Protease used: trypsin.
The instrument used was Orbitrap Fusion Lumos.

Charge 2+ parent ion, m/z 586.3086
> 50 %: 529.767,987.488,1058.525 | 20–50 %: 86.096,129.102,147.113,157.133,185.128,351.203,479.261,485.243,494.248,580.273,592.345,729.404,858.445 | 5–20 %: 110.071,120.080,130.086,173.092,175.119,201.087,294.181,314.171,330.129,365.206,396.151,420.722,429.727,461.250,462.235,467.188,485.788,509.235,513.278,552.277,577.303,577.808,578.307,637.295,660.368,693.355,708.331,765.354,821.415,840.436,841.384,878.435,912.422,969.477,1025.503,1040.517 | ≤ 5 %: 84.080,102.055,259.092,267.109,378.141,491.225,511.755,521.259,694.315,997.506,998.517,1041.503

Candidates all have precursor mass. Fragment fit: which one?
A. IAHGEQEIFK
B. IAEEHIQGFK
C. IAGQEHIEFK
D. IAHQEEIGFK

B

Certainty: 0.99
Fragment matches: Imm-K-NH3 (84.080) | Imm-L/I (86.096) | Imm-E (102.055) | Imm-H (110.071) | Imm-F (120.080) | y1-H2O (129.102) | y1-NH3 (130.086) | y1 (147.113) | a2 (157.133) | AE-CO internal (173.092) | b2 (185.128) | AE internal (201.087) | EE internal (259.092) | EH internal (267.109) | y2 (294.181) | b3 (314.171) | AEE internal (330.129) | y3 (351.203) | y6++ (365.206) | EEH-H2O internal (378.141) | EEH internal (396.151) | y7-H2O++ (420.722) | y7++ (429.727) | y4-H2O (461.250) | y4-NH3 (462.235) | AEEH internal (467.188) | y4 (479.261) | y8-H2O++ (485.243) | y8++ (494.248) | EEHI internal (509.235) | y9-NH3++ (521.259) | y9++ (529.767) | a5 (552.277) | precursor-H2O++ (577.303) | b5 (580.273) | y5 (592.345) | b6 (693.355) | y6 (729.404) | b7 (821.415) | y7-H2O (840.436) | y7 (858.445) | b8 (878.435) | y8-H2O (969.477) | y8 (987.488) | a9 (997.506) | a9 M+1 (998.517) | b9 (1025.503) | y9-H2O (1040.517) | y9-NH3 (1041.503) | y9 (1058.525)